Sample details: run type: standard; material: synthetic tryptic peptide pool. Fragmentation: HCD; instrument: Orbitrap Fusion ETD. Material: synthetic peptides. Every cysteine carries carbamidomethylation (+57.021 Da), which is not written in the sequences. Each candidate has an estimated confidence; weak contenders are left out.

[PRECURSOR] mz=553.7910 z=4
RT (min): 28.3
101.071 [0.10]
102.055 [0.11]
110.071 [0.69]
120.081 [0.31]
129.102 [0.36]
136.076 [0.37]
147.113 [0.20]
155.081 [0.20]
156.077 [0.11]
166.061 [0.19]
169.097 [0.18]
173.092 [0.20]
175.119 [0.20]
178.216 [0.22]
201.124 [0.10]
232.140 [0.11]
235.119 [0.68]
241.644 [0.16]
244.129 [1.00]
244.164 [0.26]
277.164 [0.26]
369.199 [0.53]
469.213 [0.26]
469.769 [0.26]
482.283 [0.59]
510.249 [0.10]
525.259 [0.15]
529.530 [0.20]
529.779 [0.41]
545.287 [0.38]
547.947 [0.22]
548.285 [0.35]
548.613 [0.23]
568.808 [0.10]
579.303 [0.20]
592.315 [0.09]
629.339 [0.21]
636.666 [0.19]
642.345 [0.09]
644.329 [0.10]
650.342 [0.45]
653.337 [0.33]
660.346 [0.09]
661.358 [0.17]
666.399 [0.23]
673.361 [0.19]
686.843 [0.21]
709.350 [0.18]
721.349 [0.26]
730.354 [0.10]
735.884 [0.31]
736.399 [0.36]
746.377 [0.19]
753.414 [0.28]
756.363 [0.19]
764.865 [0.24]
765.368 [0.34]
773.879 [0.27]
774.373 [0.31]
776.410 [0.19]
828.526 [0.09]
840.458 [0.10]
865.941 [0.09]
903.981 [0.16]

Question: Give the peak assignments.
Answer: 101.07 (immonium Q), 110.07 (immonium H), 120.08 (immonium F), 155.08 (AT-H2O internal), 173.09 (AT internal), 175.12 (y(1)), 201.12 (SL internal), 232.14 (y(2)), 235.12 (b(2)), 241.64 (y(4)++), 244.13 (ATA internal), 277.16 (y(5)++), 369.20 (y(3)), 469.21 (HPFS internal), 482.28 (y(4)), 529.53 (y(20)++++), 529.78 (y(20)++++ M+1), 579.30 (b(11)++), 650.34 (y(12)++), 666.40 (y(6)), 686.84 (b(13)++), 721.35 (b(14)-H2O++), 730.35 (b(14)++), 736.40 (y(7)-NH3), 764.87 (b(15)-H2O++), 765.37 (b(15)-NH3++), 773.88 (b(15)++), 774.37 (b(15)++ M+1), 776.41 (b(8)), 840.46 (y(8)), 865.94 (b(17)++)

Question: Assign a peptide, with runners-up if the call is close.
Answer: PHATAQGLHPFSQSSLALHGR 99%